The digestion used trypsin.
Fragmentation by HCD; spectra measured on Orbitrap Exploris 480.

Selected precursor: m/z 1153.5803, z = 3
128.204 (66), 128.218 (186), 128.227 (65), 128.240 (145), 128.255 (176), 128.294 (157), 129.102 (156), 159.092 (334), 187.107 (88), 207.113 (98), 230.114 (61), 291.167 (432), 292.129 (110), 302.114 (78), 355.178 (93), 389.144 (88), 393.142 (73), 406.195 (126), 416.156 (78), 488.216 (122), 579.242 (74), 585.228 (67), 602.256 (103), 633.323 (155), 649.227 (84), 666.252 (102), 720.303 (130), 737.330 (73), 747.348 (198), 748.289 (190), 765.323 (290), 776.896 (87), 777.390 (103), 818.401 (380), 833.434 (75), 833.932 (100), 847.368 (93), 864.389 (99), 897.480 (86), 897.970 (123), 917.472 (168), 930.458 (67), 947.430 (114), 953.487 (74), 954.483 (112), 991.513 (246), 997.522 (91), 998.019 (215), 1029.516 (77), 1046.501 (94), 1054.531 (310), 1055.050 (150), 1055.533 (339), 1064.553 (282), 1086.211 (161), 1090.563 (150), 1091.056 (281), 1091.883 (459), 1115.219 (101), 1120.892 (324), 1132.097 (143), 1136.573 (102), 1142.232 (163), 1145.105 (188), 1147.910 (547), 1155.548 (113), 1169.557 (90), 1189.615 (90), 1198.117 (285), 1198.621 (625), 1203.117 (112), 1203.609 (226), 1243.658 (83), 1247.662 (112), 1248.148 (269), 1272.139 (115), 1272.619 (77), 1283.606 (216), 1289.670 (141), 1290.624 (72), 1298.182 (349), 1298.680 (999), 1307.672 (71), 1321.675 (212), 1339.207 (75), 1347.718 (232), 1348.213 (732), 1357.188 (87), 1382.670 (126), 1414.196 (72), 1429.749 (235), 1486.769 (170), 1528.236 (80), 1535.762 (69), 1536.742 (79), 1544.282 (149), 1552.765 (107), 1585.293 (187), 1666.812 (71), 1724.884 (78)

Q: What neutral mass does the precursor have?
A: 3457.719 Da, obtained as 3 × (m/z − 1.00728).

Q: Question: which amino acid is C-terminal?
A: Lysine, symbol K.

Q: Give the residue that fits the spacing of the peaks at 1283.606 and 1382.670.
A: The two peaks differ by 99.064; this matches valine (V), residue mass 99.068.

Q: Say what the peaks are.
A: 129.102 -> y1-H2O, 159.092 -> immonium W, 187.107 -> b2, 291.167 -> y3, 355.178 -> b3-H2O, 389.144 -> SWD internal, 393.142 -> DNY internal, 406.195 -> y4, 416.156 -> WDN internal, 488.216 -> b4, 585.228 -> b5-NH3, 602.256 -> b5, 633.323 -> y7, 737.330 -> a6, 748.289 -> b6-NH3, 765.323 -> b6, 776.896 -> y16^2, 777.390 -> y16^2 13C, 818.401 -> y9, 833.434 -> y17^2, 833.932 -> y17^2 13C, 847.368 -> b7-NH3, 864.389 -> b7, 897.480 -> y18^2, 917.472 -> y10, 947.430 -> b8-H2O, 953.487 -> y19-NH3^2, 997.522 -> y20^2, 998.019 -> y20^2 13C, 1029.516 -> y30^3, 1046.501 -> b9-H2O, 1054.531 -> y11, 1055.050 -> y21^2, 1055.533 -> y11 13C, 1090.563 -> y22^2, 1091.056 -> y22^2 13C, 1136.573 -> b21-H2O^2, 1147.910 -> precursor-NH3^3, 1169.557 -> y12, 1189.615 -> y24-NH3^2, 1198.117 -> y24^2, 1198.621 -> y24^2 13C, 1203.117 -> b22^2, 1203.609 -> b22^2 13C, 1247.662 -> y25^2, 1283.606 -> y13, 1289.670 -> y26-NH3^2, 1298.182 -> y26^2, 1298.680 -> y26^2 13C, 1339.207 -> y27-NH3^2, 1347.718 -> y27^2, 1382.670 -> y14, 1535.762 -> y16-NH3, 1536.742 -> b14, 1552.765 -> y16

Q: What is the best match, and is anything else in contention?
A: VSWDNYVTVSKADAEKLGLVNDHVANGGLDGSK - 99%